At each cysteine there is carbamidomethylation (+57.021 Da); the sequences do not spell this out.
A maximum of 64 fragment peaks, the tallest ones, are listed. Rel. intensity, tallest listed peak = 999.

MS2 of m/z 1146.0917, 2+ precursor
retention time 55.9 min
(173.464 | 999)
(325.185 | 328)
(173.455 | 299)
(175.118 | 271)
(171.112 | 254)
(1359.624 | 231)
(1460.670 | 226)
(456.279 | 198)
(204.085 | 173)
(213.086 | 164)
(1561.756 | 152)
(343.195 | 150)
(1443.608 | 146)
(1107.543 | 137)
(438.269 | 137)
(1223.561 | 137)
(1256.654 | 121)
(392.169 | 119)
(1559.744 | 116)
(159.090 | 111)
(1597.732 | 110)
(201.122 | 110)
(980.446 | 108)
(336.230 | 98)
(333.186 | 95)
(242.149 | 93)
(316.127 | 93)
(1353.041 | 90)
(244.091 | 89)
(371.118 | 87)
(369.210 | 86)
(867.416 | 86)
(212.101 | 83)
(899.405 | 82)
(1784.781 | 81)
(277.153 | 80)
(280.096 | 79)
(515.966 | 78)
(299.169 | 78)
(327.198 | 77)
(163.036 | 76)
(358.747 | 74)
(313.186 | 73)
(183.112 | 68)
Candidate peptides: {"LGATIIYVTHDQTEAMTLGTR": "99%"}
Mods: none; Monoisotopic mass: 2290.1627 Da; Intensity explained: 34%; Bond coverage: 10 of 20; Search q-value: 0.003; Observed mass: 2290.169 Da; Order not fixed by the main ion series: L1-G2, I6-Y7, H10-D11, Q12-L18, G19-T20
Annotated peaks: b2 (171.112), y1 (175.118), b3 (242.149), b4-H2O (325.185), y3 (333.186), b4 (343.195), b5-H2O (438.269), b5 (456.279), y10 (1107.543), y12 (1359.624), y13 (1460.670), y14 (1559.744)

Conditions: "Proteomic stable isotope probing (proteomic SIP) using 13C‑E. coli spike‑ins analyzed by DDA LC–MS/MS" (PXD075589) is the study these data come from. Sample details: organism: mouse gut microbiome with Escherichia coli spike-in; material: feces peptides spiked with E. coli peptides; treatment: 13C-labeled E. coli peptide spike-in; dose: 50 atom% 13C. Digestion enzyme: trypsin. Mass spectrometer Orbitrap Fusion, fragmentation HCD.